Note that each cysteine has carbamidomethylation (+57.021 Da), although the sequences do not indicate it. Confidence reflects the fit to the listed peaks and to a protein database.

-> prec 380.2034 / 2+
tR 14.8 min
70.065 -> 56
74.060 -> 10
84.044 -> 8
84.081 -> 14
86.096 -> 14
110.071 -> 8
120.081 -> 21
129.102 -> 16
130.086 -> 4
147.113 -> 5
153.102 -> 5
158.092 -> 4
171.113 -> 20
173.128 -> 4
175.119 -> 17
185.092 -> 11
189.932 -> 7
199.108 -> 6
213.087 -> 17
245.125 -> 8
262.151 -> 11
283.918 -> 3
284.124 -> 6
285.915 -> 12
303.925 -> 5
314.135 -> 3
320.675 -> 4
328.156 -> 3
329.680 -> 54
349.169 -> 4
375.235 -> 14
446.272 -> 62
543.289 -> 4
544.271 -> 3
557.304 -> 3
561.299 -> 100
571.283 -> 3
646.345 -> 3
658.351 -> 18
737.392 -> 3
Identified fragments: 175.12 [y1 +R], 262.15 [y2 +S], 375.24 [y3 +L], 446.27 [y4 +A], 561.30 [y5 +D], 658.35 [y6 +P], 329.68 [y6++], 199.11 [b2 +TP], 314.14 [b3 +D], 158.09 [y1-NH3], 245.13 [y2-NH3], 543.29 [y5-H2O], 544.27 [y5-NH3], 320.68 [y6-H2O++], 74.06 [a1], 171.11 [a2], 185.09 [internal PD-CO], 213.09 [internal PD], 284.12 [internal PDA], 70.07 [imm(P)], 86.10 [imm(L/I)]
Leading candidate: TPDALSR
P(correct): 99%
Error: -0.0 ppm | Matched intensity: 77% | Cleavages seen: 6 of 6 | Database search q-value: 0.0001 | Protein match: UDP-N-acetylmuramoyl-L-alanyl-D-glutamate--2,6-diaminopimelate ligase MurE homolog, chloroplastic (KIW84_070875, A0A9D4ZSV2) | Neutral mass: 758.392 Da

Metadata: The sample analysed here came from Lathyrus oleraceus. Sample details: material: chloroplast membrane fraction; extract: sucrose gradient membrane fraction, in-gel tryptic digest. The enzyme used for digestion was trypsin. Instrument: Orbitrap Eclipse.